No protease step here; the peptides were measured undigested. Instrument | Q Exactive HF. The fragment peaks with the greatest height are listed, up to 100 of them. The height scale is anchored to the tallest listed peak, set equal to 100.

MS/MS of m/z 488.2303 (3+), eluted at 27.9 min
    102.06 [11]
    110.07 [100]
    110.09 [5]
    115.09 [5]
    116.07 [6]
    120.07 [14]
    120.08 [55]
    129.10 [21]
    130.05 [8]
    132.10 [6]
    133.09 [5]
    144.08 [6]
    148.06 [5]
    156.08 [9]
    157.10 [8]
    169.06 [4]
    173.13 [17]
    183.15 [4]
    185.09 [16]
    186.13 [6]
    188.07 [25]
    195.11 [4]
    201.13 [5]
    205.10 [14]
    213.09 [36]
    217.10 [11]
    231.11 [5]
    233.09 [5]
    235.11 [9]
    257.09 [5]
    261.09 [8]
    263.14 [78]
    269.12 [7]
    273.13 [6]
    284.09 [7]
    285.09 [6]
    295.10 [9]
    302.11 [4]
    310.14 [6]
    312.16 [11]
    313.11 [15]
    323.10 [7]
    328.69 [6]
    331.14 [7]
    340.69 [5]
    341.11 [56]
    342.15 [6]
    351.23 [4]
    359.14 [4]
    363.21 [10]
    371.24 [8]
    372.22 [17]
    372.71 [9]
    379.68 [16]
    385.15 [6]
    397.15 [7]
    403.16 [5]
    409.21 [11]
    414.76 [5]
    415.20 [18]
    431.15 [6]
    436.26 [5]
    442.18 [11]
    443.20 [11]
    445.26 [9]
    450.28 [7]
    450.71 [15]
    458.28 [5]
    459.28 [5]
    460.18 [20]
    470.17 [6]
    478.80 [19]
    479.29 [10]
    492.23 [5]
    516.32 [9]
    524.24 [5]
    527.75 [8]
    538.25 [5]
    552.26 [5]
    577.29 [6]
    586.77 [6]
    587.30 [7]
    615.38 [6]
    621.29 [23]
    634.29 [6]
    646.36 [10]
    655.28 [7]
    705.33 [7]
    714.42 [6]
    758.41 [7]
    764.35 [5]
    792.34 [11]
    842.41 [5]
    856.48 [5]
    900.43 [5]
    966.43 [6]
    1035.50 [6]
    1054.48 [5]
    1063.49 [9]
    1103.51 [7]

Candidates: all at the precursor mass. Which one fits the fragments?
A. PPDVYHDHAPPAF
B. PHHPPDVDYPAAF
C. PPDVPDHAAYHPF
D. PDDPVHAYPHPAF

C. Per candidate, the matched b and y ions number 6 for A, 1 for B, 16 for C and 3 for D.

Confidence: 0.99
Matched peaks:
263.14  y2 +PF
634.29  y5 +AYH
705.33  y6 +A
842.41  y7 +H
1054.48  y9 +PD
527.75  y9 2+
577.29  y10 2+ +V
195.11  b2 +PP
310.14  b3 +D
409.21  b4 +V
621.29  b6 +PD
379.68  b7 2+ +H
415.20  b8 2+ +A
900.43  b9 +A
450.71  b9 2+
1063.49  b10 +Y
1035.50  a10
312.16  PDV internal
443.20  HAAY internal
524.24  PDVPD internal
655.28  PDHAAY internal
110.07  immonium H
120.08  immonium F